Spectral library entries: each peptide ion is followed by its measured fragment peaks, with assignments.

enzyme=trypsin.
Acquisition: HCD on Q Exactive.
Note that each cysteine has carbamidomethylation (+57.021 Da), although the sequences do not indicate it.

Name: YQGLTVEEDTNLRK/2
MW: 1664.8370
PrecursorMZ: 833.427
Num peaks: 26
129.103 11 y1-H2O
136.076 100 Y immonium
143.118 13
152.133 9
153.619 11
175.119 13
181.097 36
209.092 10
220.476 15
227.176 11
275.103 17 b2-NH3
276.166 14
292.129 28 b2
299.172 15 internal-QGL
349.150 56 b3
365.188 10
397.803 9
434.243 15
631.388 15 y5
746.414 18 y6
875.456 14 y7
1004.503 42 y8
1103.564 24 y9
1105.969 11
1204.620 34 y10
1374.734 44 y12
Probability correct: 0.99

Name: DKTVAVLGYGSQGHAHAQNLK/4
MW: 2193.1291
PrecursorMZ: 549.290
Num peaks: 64
120.081 21
129.066 10
129.103 56 y1-H2O
130.086 17 y1-NH3
136.076 100 Y immonium
143.118 22
147.113 31 y1
149.045 9
167.056 15
171.113 13
173.129 14
175.119 13
185.165 10
186.124 10
193.097 24
201.123 10
212.103 16
213.087 10
216.098 9
221.085 33
225.043 36
239.095 79
239.115 10
244.130 10 b2
260.197 15 y2
272.170 23
282.120 9
293.171 9
295.103 21
299.062 26
310.141 18
326.145 15
353.182 19
369.122 22
374.238 16 y3
410.179 16
413.221 13
439.231 12
450.283 12
485.283 48
497.274 12 b5-H2O
507.198 10
515.282 18 b5
524.223 35
527.277 12
539.804 15
573.337 11 y5
585.337 53
596.339 13 b6-H2O
614.346 41 b6
615.336 16
624.316 29 y12++
629.362 11
699.379 10
710.402 12 y6
727.415 18
728.390 9
734.360 17 y14++
781.436 12 y7
799.495 8
825.422 19
833.349 13
840.495 15
975.512 9 y9
Probability correct: 0.99

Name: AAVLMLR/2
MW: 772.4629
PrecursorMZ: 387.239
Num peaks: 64
120.081 44
129.103 45
130.087 22
131.118 6
133.086 9
136.076 50
141.066 4
141.102 14
143.082 30 b2
143.118 20
147.113 33
155.082 7
156.077 4
156.113 9
157.133 5
158.093 18 y1-NH3
169.098 10
169.134 10
171.113 9
173.129 17
175.119 92 y1
183.149 5
185.165 88
189.069 4
196.145 6
197.129 17
200.140 5
201.124 11
207.113 8
209.103 5
213.160 18
217.137 24
238.119 7
242.150 19 b3
242.187 5
245.132 16
256.130 8
259.075 5
260.197 28
271.176 22 y2-NH3
272.119 9
288.203 15 y2
304.097 35
306.166 5
316.129 8
327.168 8
379.645 6
399.211 5
402.219 13 y3-NH3
403.228 7
419.244 76 y3
448.259 23
486.242 17
515.302 5 y4-NH3
532.328 100 y4
540.288 5
563.287 35
603.324 5
611.327 7
617.281 12
631.397 57 y5
662.355 19
702.435 9 y6
805.343 10
Probability correct: 0.99

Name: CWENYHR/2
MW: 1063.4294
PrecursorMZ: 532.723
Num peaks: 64
120.081 28
129.066 13
129.103 79
130.065 42
130.086 24
132.081 34
133.043 26 a1
136.076 27 Y immonium
141.102 9
143.081 8
147.113 32
149.045 20
153.622 8
155.081 9
158.093 17 y1-NH3
159.077 16
159.092 23 W immonium
160.078 9
167.055 27
170.060 11
171.149 20
173.093 16
173.128 32
175.119 100 y1
183.077 15
183.092 12
188.049 20
199.144 8
201.124 9
207.113 23
209.095 9
216.099 16
221.084 25
225.043 44
239.095 82
242.187 11
252.147 11
275.209 10
295.150 15 y4++
299.061 38
301.131 9
302.095 7
309.118 10
312.178 26 y2
319.122 96 a2
330.092 8
347.119 14 b2
425.738 13
475.243 16 y3
536.283 15
557.307 17
560.694 8
588.373 12
589.289 49 y4
621.305 22
700.317 21 y5-H2O
703.399 21
718.328 74 y5
765.704 9
850.461 10
904.405 18 y6
905.398 8
937.500 10
954.985 8
Probability correct: 0.99